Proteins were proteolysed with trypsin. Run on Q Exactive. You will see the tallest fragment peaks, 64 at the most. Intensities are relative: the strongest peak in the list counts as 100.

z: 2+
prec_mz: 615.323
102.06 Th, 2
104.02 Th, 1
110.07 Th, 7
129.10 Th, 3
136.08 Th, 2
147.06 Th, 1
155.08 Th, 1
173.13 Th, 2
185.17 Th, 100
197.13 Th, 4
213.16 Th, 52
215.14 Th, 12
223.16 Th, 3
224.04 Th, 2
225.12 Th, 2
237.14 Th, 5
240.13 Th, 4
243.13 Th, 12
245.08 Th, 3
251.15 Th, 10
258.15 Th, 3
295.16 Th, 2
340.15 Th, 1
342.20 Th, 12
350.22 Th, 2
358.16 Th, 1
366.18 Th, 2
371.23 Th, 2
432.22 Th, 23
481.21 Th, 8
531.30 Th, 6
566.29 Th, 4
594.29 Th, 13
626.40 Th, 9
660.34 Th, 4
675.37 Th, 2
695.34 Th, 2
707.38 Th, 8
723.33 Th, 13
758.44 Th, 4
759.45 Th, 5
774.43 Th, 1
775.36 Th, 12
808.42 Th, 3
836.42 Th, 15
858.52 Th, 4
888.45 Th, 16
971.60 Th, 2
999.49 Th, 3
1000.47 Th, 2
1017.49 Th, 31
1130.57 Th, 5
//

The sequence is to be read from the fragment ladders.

In neutral form, the 2+ precursor at m/z 615.323 has a mass of 1228.631 Da.

With water plus a proton (19.018) as the starting point, the y ladder from the C-terminus reads:
y2 295.16: +276.14 = maybe L/I + Y; order not shown
y3 432.22: +137.06 = H
y4 531.30: +99.08 = V
y5 660.34: +129.04 = E
y6 775.36: +115.02 = D
y7 888.45: +113.09 = L/I
y8 1017.49: +129.04 = E
y9 1130.57: +113.08 = L/I
The whole peptide (MH+) lies 99.07 above the last y ion, matching V

b ladder as read from the N-terminus, with a proton (1.007) as the base:
b2 213.16: +212.15 = maybe L/I + V; order not shown
b3 342.20: +129.04 = E

The steps fix VLELDEVH(276.14 Da), where a mass stands for residues that they leave open. L = Leu or Ile.

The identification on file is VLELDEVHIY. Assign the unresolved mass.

276.14 Da is IY, whose residues add up to 276.147.
Peptide mass: 1228.634 Da (calculated).

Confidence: 99%
Fragment matches: 102.06 = imm. E | 110.07 = imm. H | 136.08 = imm. Y | 185.17 = a2 | 213.16 = b2 | 215.14 = internal-LE-CO | 223.16 = internal-HI-CO | 225.12 = internal-LE-H2O | 237.14 = internal-VH | 243.13 = internal-LE | 245.08 = internal-DE | 251.15 = internal-HI | 295.16 = y2 | 340.15 = internal-ELD-H2O | 342.20 = b3 | 350.22 = internal-VHI | 358.16 = internal-ELD | 366.18 = internal-EVH | 432.22 = y3 | 481.21 = internal-DEVH | 531.30 = y4 | 660.34 = y5 | 775.36 = y6 | 888.45 = y7 | 999.49 = y8-H2O | 1017.49 = y8 | 1130.57 = y9